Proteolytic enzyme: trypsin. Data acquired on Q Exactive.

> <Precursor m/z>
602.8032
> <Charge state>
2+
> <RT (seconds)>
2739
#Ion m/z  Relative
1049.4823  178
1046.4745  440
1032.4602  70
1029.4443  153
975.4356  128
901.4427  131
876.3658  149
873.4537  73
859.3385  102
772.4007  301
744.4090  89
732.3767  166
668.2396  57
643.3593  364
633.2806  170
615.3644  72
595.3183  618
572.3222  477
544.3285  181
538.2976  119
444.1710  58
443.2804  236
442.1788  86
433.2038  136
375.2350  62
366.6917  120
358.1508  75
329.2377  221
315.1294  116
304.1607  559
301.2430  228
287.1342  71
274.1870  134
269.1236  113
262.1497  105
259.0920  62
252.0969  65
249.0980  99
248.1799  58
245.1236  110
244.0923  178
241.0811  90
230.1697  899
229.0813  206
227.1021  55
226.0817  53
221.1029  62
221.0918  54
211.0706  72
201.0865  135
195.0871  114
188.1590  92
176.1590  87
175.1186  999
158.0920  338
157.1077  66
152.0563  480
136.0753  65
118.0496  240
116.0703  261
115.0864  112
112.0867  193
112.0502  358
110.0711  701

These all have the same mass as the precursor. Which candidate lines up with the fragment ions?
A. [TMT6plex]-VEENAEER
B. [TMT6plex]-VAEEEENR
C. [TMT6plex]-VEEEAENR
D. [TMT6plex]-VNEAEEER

[TMT6plex]-VNEAEEER, labeled D. Matches (b and y ions) = 7 for A, 3 for B, 4 for C and 11 for D.

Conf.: secure
Peak identities:
175.1186	y1
304.1607	y2
433.2038	y3
633.2806	y5
876.3658	y7
329.2377	b1
443.2804	b2
572.3222	b3
643.3593	b4
772.4007	b5
901.4427	b6
157.1077	y1-H2O
158.0920	y1-NH3
287.1342	y2-NH3
859.3385	y7-NH3
301.2430	a1
544.3285	a3
615.3644	a4
744.4090	a5
873.4537	a6
315.1294	int(NEA)
444.1710	int(NEAE)
112.0867	immonium R-NH3
230.1697	cleaved tag